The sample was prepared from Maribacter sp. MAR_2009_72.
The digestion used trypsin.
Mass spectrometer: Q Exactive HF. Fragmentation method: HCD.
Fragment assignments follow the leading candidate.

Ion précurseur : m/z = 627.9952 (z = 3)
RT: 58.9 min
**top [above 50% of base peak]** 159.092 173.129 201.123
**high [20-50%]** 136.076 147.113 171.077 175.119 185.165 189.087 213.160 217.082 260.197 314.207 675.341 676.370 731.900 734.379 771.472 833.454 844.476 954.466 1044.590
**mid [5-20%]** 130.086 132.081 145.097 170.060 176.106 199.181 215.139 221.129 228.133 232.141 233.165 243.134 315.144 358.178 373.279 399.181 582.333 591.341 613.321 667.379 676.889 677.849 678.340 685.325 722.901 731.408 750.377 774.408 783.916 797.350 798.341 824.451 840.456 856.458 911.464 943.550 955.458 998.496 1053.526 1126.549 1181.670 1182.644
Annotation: 147.113 y1; 260.197 y2; 373.279 y3; 844.476 y7; 943.550 y8; 1044.590 y9; 1181.670 y10; 591.341 y10++; 676.370 y12++; 833.454 y14++; 217.082 b2; 130.086 y1-NH3; 582.333 y10-H2O++; 667.379 y12-H2O++; 731.408 y13-H2O++; 731.900 y13-NH3++; 824.451 y14-H2O++; 189.087 a2; 159.092 imm(W)
Putative peptide: TDWQGLHTVDENILIK
Match confidence: 0.99
Mods: none | Chemical formula: C84H132N22O27 | Bonds covered: 9 of 15 | Neutral mass: 1880.964 Da